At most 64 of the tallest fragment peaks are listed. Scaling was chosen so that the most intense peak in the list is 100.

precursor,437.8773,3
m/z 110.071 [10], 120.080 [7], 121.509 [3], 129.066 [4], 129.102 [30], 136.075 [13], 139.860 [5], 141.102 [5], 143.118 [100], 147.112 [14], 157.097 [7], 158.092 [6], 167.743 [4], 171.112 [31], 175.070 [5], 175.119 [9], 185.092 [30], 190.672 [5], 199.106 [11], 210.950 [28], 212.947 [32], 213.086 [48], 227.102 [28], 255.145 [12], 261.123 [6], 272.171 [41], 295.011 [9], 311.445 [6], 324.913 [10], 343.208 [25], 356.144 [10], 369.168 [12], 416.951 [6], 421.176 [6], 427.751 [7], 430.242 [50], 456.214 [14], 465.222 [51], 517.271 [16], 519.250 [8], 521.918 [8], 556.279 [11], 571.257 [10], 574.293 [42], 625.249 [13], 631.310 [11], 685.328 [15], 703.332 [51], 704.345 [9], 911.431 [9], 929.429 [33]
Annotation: 175.119 = y1, 272.171 = y2, 343.208 = y3, 430.242 = y4, 517.271 = y5, 574.293 = y6, 703.332 = y7, 929.429 = y9, 465.222 = y9++, 571.257 = y11++, 171.112 = b2, 158.092 = y1-NH3, 255.145 = y2-NH3, 556.279 = y6-H2O, 685.328 = y7-H2O, 456.214 = y9-H2O++, 143.118 = a2, 175.070 = internal-SS, 185.092 = internal-PD-CO, 199.106 = internal-PE-CO, 213.086 = internal-PD, 227.102 = internal-PE, 356.144 = internal-PEE
Top hit: AVPDPEEGSSAPR, probability 0.99
Modified residues: none
Formula: C54H86N16O22
Calculated mass: 1310.6103 Da
Error: -0.1 ppm
Share of listed intensity explained: 69%
Species: Homo sapiens
Order not shown by the fragments: A1-V2, P3-D4, P5-E6

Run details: The specimen is from Homo sapiens. Tandem mass spectra were obtained by HCD.